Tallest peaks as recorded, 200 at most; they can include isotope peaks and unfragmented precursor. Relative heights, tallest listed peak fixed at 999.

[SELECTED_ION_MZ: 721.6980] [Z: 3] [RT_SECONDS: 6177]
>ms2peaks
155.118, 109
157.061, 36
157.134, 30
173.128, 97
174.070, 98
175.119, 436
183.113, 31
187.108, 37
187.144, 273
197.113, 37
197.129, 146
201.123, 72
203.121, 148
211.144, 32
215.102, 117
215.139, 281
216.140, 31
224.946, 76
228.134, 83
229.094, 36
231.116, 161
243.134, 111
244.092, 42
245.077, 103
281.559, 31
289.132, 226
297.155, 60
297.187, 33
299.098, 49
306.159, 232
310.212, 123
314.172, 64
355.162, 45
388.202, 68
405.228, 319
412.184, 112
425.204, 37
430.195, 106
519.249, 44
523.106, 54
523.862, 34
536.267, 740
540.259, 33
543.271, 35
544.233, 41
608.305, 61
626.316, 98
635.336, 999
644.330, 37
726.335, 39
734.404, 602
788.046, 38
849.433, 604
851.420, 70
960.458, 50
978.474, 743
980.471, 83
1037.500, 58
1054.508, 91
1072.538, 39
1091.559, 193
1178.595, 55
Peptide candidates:
* ITLGGSDLNNSLEDVVMVMR (0.99)
Theoretical neutral mass: 2162.0711 Da
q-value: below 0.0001
Species: Priestia megaterium
Order not fixed by the main ion series: I1-T2, L3-D7, L8-N10
Interpreted peaks: int(SL-CO) (173.128) | y1 (175.119) | int(SL-H2O) (183.113) | int(DV-CO) (187.108) | a2 (187.144) | b2-H2O (197.129) | int(SL) (201.123) | y3++ (203.121) | int(DV) (215.102) | b2 (215.139) | b2 M+1 (216.140) | int(LN) (228.134) | int(NN) (229.094) | int(VM) (231.116) | int(LE) (243.134) | int(ED) (245.077) | y2-NH3 (289.132) | y2 (306.159) | b3-H2O (310.212) | int(DVV) (314.172) | y3-NH3 (388.202) | y3 (405.228) | int(SDLN) (430.195) | y4 (536.267) | b7-H2O (626.316) | y5 (635.336) | b7 (644.330) | y6 (734.404) | y7 (849.433) | y8-H2O (960.458) | y8 (978.474) | b11-H2O (1054.508) | b11 (1072.538) | y9 (1091.559) | y10 (1178.595)

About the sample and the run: The sample under study is from Priestia megaterium NBRC 15308 = ATCC 14581. Conditions of this sample: strain: NBRC 15308 (ATCC 14581). The peptides come from proteins digested with trypsin. Measurements were performed with Q Exactive as the instrument.